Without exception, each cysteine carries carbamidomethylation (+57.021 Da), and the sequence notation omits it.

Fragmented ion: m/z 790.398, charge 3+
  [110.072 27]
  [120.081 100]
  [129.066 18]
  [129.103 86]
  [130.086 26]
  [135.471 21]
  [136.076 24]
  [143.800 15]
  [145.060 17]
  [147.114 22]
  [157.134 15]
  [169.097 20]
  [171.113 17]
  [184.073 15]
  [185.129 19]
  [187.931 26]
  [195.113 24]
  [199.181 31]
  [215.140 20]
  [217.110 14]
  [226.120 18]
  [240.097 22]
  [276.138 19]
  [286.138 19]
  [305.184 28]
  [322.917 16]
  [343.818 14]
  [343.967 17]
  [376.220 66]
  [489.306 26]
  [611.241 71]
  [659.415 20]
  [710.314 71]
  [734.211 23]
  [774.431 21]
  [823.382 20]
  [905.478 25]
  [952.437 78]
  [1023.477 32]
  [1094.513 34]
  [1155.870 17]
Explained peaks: 147.11 y1 +K, 305.18 y3 +GT, 376.22 y4 +A, 489.31 y5 +I, 659.42 y7 +GI, 774.43 y8 +D, 905.48 y9 +M, 611.24 b6, 710.31 b7 +V, 952.44 b9 +LE, 1023.48 b10 +A, 1094.51 b11 +A, 129.10 y1-H2O, 130.09 y1-NH3, 129.07 int(AG), 157.13 int(AL-CO), 171.11 int(GI), 185.13 int(AL), 286.14 int(DGI), 110.07 H immonium
Putative peptide: (ac)-ASDASHVLEAALEQMDGIIAGTK
P(correct): 0.99
Mods: acetylation on the N-terminus | Elemental formula: C100H165N27O37S | Organism: Felis catus | Neutral mass: 2368.172 Da

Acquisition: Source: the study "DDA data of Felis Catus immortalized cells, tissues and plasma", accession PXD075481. Sample: Felis catus. Digestion was done with trypsin. Spectra from Q Exactive HF, fragmentation method HCD.